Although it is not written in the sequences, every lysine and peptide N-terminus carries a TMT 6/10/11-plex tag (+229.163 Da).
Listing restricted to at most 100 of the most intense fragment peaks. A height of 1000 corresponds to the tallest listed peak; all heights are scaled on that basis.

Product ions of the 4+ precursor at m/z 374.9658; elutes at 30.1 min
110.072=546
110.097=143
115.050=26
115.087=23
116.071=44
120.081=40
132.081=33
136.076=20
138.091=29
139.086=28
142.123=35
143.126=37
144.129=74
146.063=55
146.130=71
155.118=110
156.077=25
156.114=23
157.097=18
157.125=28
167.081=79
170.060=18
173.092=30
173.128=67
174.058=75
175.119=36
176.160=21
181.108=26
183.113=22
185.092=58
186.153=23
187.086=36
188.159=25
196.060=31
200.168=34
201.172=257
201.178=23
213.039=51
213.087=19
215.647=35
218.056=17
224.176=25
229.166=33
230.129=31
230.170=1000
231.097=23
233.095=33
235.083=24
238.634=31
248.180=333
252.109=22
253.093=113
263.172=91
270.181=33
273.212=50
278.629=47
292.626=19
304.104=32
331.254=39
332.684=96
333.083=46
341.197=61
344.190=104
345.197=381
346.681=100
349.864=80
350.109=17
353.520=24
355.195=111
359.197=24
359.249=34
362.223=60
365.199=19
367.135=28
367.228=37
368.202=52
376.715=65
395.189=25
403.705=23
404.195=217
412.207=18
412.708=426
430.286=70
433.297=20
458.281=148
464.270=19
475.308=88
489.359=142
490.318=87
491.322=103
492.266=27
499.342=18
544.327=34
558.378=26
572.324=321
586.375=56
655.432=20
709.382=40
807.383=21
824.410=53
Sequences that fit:
1) DINHDPSLK [very strong, 99%]
PTMs: only the fixed ones
Share of listed intensity explained: 49%
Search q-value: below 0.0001
Measured neutral mass: 1495.834 Da
Residues whose order the peaks leave open: P6-S7, L8-K9
Fragment annotation:
mz,ion
110.072,imm H
230.170,intact tag
345.197,b1
346.681,b4-NH3++
355.195,b4++
359.249,y1-NH3
367.135,int(NHD)
403.705,b5-H2O++
404.195,b5-NH3++
412.708,b5++
430.286,a2
458.281,b2
489.359,y2
544.327,a3
558.378,y3-H2O
572.324,b3
655.432,y4-H2O
709.382,b4
807.383,b5-NH3
824.410,b5

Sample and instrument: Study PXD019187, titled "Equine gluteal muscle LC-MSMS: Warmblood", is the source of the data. Source organism: Equus caballus. The sample: strain: Warmblood; material: gluteus medius muscle; mixed groups: myofibrillar myopathy and control horses in one TMT10 set; extract: RIPA buffer protein extract, tryptic peptides. Protein digestion was performed with trypsin. MS instrument: Q Exactive HF.